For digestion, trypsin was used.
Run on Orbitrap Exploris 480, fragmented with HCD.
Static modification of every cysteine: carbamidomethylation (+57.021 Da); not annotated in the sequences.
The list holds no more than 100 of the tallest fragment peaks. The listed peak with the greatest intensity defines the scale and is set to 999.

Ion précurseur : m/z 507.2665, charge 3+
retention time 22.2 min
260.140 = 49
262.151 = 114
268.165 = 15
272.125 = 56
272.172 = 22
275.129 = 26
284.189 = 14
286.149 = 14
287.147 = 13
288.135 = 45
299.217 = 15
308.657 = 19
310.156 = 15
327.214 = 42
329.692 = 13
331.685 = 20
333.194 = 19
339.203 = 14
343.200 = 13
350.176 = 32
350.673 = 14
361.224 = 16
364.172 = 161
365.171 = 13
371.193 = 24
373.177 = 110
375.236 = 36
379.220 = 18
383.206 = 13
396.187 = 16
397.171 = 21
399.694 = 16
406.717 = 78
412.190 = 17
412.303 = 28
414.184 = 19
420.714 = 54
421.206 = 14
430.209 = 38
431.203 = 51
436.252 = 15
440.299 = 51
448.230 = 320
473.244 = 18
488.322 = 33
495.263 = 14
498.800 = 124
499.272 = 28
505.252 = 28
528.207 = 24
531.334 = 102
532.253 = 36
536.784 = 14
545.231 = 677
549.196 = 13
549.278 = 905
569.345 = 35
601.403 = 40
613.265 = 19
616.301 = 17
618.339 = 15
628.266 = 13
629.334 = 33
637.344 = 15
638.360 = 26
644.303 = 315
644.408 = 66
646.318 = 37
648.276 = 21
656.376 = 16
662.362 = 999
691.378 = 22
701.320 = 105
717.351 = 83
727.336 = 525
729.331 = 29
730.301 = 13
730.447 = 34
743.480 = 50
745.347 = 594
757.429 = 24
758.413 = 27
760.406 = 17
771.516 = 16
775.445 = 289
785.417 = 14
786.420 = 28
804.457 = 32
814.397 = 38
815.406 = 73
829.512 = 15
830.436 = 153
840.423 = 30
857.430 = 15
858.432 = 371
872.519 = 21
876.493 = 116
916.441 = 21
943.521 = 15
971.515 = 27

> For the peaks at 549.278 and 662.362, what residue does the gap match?
The gap equals 113.084 and corresponds to leucine or isoleucine (L/I), which has a residue mass of 113.084.

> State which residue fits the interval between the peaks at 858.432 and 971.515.
Peak-to-peak difference 113.083; matches leucine or isoleucine (L/I), residue mass 113.084.

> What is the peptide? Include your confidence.
1. REGSDVTIITWSR (prob. 99%)

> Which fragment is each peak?
262.151 (y2), 448.230 (y3), 549.278 (y4), 662.362 (y5), 331.685 (y5 2+), 775.445 (y6), 876.493 (y7), 286.149 (b2), 430.209 (b4), 545.231 (b5), 644.303 (b6), 745.347 (b7), 373.177 (b7 2+), 858.432 (b8), 971.515 (b9), 536.784 (b10 2+), 431.203 (y3-NH3), 532.253 (y4-NH3), 757.429 (y6-H2O), 758.413 (y6-NH3), 379.220 (y6-H2O 2+), 412.190 (b4-H2O), 528.207 (b5-NH3), 727.336 (b7-H2O), 364.172 (b7-H2O 2+), 840.423 (b8-H2O), 420.714 (b8-H2O 2+), 421.206 (b8-NH3 2+), 616.301 (a6), 717.351 (a7), 830.436 (a8), 943.521 (a9), 260.140 (TW-CO internal), 288.135 (TW internal)